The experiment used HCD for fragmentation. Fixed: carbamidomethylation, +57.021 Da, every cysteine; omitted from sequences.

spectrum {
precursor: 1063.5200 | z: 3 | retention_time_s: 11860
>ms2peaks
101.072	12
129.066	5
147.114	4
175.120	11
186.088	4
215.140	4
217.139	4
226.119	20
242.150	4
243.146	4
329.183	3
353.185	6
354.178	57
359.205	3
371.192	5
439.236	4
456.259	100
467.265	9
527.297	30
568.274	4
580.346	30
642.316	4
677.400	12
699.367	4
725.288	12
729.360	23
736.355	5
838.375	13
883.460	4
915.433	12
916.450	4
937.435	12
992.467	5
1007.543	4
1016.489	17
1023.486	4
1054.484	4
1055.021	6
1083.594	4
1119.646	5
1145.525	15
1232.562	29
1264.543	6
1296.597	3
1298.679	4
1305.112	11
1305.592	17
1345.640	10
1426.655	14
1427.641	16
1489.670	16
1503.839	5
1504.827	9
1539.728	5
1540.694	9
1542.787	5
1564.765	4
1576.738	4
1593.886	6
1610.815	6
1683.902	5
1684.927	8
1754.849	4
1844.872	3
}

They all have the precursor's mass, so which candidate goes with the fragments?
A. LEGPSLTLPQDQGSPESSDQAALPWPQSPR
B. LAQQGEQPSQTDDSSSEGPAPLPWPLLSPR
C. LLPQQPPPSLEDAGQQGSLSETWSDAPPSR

LLPQQPPPSLEDAGQQGSLSETWSDAPPSR, candidate C. Matched b and y ions per candidate: 4 for A, 2 for B and 16 for C.

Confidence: 90%
Labelled peaks:
101.072 → imm(Q)
129.066 → internal AG
175.120 → y1
186.088 → internal GQ
226.119 → internal PQ
353.185 → internal APPS
354.178 → internal PQQ
359.205 → y3
439.236 → y4-NH3
456.259 → y4
467.265 → internal LPQQ
527.297 → y5
580.346 → b5
642.316 → y6
677.400 → b6
729.360 → y7
736.355 → y14-H2O++
915.433 → y8
937.435 → y18++
1016.489 → y9
1145.525 → y10
1232.562 → y11
1296.597 → y25-NH3++
1298.679 → b12-NH3
1305.112 → y25++
1345.640 → y12
1489.670 → y14